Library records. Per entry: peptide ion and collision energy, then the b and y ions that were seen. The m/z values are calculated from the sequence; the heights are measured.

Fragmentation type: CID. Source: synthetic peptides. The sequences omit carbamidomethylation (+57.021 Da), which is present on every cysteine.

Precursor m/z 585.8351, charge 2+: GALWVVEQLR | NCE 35
(175.1190 8) <y1> / (242.1499 19) <b3> / (288.2030 21) <y2> / (416.2616 26) <y3> / (428.2292 47) <b4> / (465.2638 20) <y7^2+> / (521.8058 34) <y8^2+> / (527.2977 72) <b5> / (545.3042 54) <y4> / (557.3244 8) <y9^2+> /
(626.3661 44) <b6> / (644.3726 100) <y5> / (743.4410 97) <y6> / (755.4086 23) <b7> / (883.4672 24) <b8> / (929.5203 33) <y7> / (996.5513 40) <b9>

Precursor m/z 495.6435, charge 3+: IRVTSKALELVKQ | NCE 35
(147.0764 8) <y1> / (185.1341 3) <b3^2+> / (244.1656 1) <y4^2+> / (270.1924 2) <b2> / (275.1714 4) <y2> / (343.2214 4) <b6^2+> / (365.2289 4) <y6^2+> / (369.2609 10) <b3> / (374.2398 5) <y3> / (378.7400 11) <b7^2+> /
(400.7475 3) <y7^2+> / (435.2820 7) <b8^2+> / (464.7949 4) <y8^2+> / (470.3085 9) <b4> / (487.3239 15) <y4> / (499.8033 2) <b9^2+> / (508.3109 1) <y9^2+> / (556.3453 9) <b10^2+> / (557.3406 8) <b5> / (558.8348 1) <y10^2+> /
(605.8795 58) <b11^2+> / (608.3690 3) <y11^2+> / (616.3665 14) <y5> / (669.9270 100) <b12^2+> / (685.4355 14) <b6> / (686.4196 9) <y12^2+> / (729.4505 9) <y6> / (756.4727 4) <b7> / (800.4876 5) <y7> / (1210.7518 2) <b11>

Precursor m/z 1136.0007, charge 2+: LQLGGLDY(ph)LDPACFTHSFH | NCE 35
(390.1772 4) <y3> / (412.2554 1) <b4> / (527.2361 2) <y4> / (582.3610 3) <b6> / (666.2955 2) <y11^2+> / (697.3879 4) <b7> / (775.3522 3) <y6> / (787.8104 2) <y12^2+> / (845.3238 1) <y13^2+> / (901.8658 2) <y14^2+> /
(930.3766 6) <y15^2+> / (935.3829 11) <y7> / (940.4176 4) <b8> / (958.8873 14) <y16^2+> / (984.9317 1) <b17^2+> / (1006.4200 4) <y8> / (1015.4293 18) <y17^2+> / (1053.5016 6) <b9> / (1058.4659 6) <b18^2+> / (1079.4586 5) <y18^2+> /
(1103.4728 100) <y9> / (1168.5286 36) <b10> / (1218.4996 14) <y10> / (1331.5837 6) <y11> / (1336.6184 4) <b12> / (1496.6492 2) <b13> / (1574.6134 7) <y12> / (1643.7175 3) <b14> / (1689.6404 5) <y13> / (1744.7653 1) <b15> /
(1881.8241 10) <b16>

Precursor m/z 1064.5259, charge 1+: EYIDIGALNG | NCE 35
(406.1973 1) <b3> / (431.2249 5) <y5> / (521.2242 12) <b4> / (544.3090 11) <y6> / (634.3083 18) <b5> / (659.3359 13) <y7> / (691.3297 7) <b6> / (762.3668 63) <b7> / (772.4199 4) <y8> / (875.4509 100) <b8> /
(989.4938 48) <b9>

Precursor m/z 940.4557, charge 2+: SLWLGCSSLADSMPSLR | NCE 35
(375.2350 3) <y3> / (387.2027 11) <b3> / (472.2878 98) <y4> / (500.2867 7) <b4> / (557.3082 5) <b5> / (582.2899 1) <y11^2+> / (603.3283 23) <y5> / (690.3604 32) <y6> / (717.3389 9) <b6> / (747.3580 17) <y14^2+> /
(804.3709 23) <b7> / (805.3873 100) <y7> / (840.3976 39) <y15^2+> / (876.4244 55) <y8> / (891.4029 7) <b8> / (896.9396 6) <y16^2+> / (989.5084 15) <y9> / (1004.4870 12) <b9> / (1075.5240 13) <b10> / (1076.5405 29) <y10> /
(1163.5725 25) <y11> / (1190.5510 16) <b11> / (1277.5830 10) <b12> / (1323.6031 17) <y12> / (1380.6246 48) <y13> / (1408.6235 35) <b13> / (1493.7086 12) <y14> / (1505.6763 2) <b14> / (1592.7084 1) <b15> / (1705.7924 4) <b16>

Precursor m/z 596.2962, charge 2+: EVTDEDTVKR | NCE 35
(303.2139 12) <y2> / (374.2034 29) <y6^2+> / (402.2823 6) <y3> / (431.7169 6) <y7^2+> / (445.1929 12) <b4> / (482.2407 100) <y8^2+> / (503.3300 35) <y4> / (531.7749 35) <y9^2+> / (574.2355 29) <b5> / (618.3569 35) <y5> /
(747.3995 41) <y6> / (862.4265 24) <y7> / (963.4742 59) <y8>

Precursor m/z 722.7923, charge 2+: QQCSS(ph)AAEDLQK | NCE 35
(257.1244 8) <b2> / (275.1714 20) <y2> / (387.7032 3) <y7^2+> / (388.2554 27) <y3> / (417.1551 6) <b3> / (503.2824 100) <y4> / (504.1871 26) <b4> / (514.7184 3) <y9^2+> / (594.7338 64) <y10^2+> / (632.3250 74) <y5> /
(658.7631 40) <y11^2+> / (671.1855 8) <b5> / (703.3621 72) <y6> / (742.2226 1) <b6> / (774.3992 34) <y7> / (813.2597 3) <b7> / (941.3976 26) <y8> / (942.3023 18) <b8> / (1028.4296 31) <y9> / (1057.3292 9) <b9> /
(1170.4133 6) <b10> / (1188.4602 9) <y10> / (1298.4719 4) <b11> / (1316.5188 3) <y11>

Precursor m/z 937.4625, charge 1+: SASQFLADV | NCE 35
(417.2344 1) <y4> / (521.2354 8) <b5> / (564.3028 7) <y5> / (634.3195 30) <b6> / (692.3614 6) <y6> / (705.3566 53) <b7> / (779.3934 10) <y7> / (820.3835 100) <b8> / (850.4305 1) <y8>